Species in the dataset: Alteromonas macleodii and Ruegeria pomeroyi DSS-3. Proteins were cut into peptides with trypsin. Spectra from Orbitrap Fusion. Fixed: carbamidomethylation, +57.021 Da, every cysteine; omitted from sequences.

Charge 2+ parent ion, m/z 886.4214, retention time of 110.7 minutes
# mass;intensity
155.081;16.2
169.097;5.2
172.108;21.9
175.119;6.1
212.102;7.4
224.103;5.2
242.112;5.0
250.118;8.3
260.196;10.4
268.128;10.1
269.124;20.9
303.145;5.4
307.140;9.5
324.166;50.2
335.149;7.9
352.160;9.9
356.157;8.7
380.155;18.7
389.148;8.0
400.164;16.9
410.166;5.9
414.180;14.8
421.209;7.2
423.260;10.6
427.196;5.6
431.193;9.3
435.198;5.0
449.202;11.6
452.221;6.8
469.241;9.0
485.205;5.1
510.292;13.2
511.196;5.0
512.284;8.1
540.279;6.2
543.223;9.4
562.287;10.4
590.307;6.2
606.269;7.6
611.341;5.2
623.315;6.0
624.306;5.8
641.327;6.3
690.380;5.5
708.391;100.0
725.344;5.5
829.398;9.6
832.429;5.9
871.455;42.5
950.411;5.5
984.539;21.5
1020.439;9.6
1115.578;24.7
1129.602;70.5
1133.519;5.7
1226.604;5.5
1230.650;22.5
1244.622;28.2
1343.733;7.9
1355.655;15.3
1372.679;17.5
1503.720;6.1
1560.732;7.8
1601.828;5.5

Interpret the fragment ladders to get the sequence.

A precursor at m/z 886.4214 with charge 2+ means a neutral mass of 1770.828 Da.

The y ladder begins at 19.018 (water plus a proton) and is read from the C-terminus:
y2 260.196: +241.178 = a gap that may be K + L/I (this step gives no order)
y3 423.260: +163.064 = Y
y4 510.292: +87.032 = S
y5 611.341: +101.049 = T
y6 708.391: +97.050 = P
y7 871.455: +163.064 = Y
y8 984.539: +113.084 = L/I
y9 1115.578: +131.039 = M
y10 1244.622: +129.044 = E
y11 1372.679: +128.057 = Q
y12 1503.720: +131.041 = M
y13 1560.732: +57.012 = G
Delta (MH+ - last y): 211.10 = a gap that may be N + P (this step gives no order)

From the N-terminus, the b series, with one proton (1.007) as its origin:
b(n) 212.102: +211.095 = a gap that may be N + P (this step gives no order)
b(n) 269.124: +57.022 = G
b(n) 400.164: +131.040 = M

Together the steps give <gap 211.095>GMQEMLYPTSY<gap 241.178>, with each open stretch written as its mass. Leu and Ile weigh the same, so both are written L.

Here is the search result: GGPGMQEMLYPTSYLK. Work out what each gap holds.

Gap 211.095 -> GGP (211.096)
Gap 241.178 -> LK (241.179)
Whole peptide: calculated 1770.832 Da, measured 1770.828.

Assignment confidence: confident
Matched peaks: 260.196 = y2, 423.260 = y3, 510.292 = y4, 611.341 = y5, 708.391 = y6, 871.455 = y7, 984.539 = y8, 1115.578 = y9, 1244.622 = y10, 1372.679 = y11, 1503.720 = y12, 1560.732 = y13, 829.398 = y14++, 212.102 = b3, 269.124 = b4, 400.164 = b5, 690.380 = y6-H2O, 1226.604 = y10-H2O, 1355.655 = y11-NH3, 511.196 = b6-NH3, 155.081 = internal GP, 389.148 = internal MQE, 414.180 = internal PGMQ, 449.202 = internal YPTS, 543.223 = internal PGMQE, 562.287 = internal PTSYL
Probably co-isolated: APGSNLTPSLLEAAAMAR, charge 2, m/z 885.46; its peaks: 169.097 = b2, 175.119 = y1, 427.196 = b5, 540.279 = b6, 590.307 = y6, 641.327 = b7, 832.429 = y8, 1129.602 = y11, 1230.650 = y12, 1343.733 = y13, 1601.828 = y16